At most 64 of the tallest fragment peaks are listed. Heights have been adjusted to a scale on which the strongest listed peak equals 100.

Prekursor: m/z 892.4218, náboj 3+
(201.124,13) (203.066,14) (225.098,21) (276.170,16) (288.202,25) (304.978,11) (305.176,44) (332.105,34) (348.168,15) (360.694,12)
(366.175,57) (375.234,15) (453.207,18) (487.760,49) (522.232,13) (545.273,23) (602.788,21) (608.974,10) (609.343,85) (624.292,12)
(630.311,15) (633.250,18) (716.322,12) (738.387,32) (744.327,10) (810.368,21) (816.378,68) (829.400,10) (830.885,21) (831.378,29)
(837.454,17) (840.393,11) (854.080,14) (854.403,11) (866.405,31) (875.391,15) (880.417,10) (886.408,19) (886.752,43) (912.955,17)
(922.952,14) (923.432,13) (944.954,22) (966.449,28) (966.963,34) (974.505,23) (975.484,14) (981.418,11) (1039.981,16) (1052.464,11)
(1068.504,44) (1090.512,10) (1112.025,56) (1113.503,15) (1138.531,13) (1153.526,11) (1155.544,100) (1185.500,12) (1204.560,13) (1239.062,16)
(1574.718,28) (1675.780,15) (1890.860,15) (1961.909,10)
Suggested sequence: DLHSSGFSLAGGQVDDDQPFRPSSR (fairly high, 90%)
Modified residues: none
Molecular formula: C113H171N35O41
Calculated monoisotopic mass: 2674.2372 Da
Precursor mass error: +2.4 ppm
Matched intensity: 48%
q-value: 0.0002
What each peak is: 201.124 a2; 225.098 internal HS; 348.168 b3-H2O; 366.175 b3; 453.207 b4; 487.760 y8(2+); 522.232 b5-H2O; 545.273 y9(2+); 602.788 y10(2+); 744.327 b7; 816.378 y23(3+); 830.885 y15(2+); 866.405 y16(2+); 886.408 p-H2O(3+); 886.752 p-NH3(3+); 922.952 y17(2+); 966.449 y18(2+); 974.505 y8; 1039.981 y19(2+); 1068.504 y20(2+); 1112.025 y21(2+); 1155.544 y22(2+); 1204.560 y10

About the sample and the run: For digestion, trypsin was used. These are HCD spectra acquired on Q Exactive HF-X.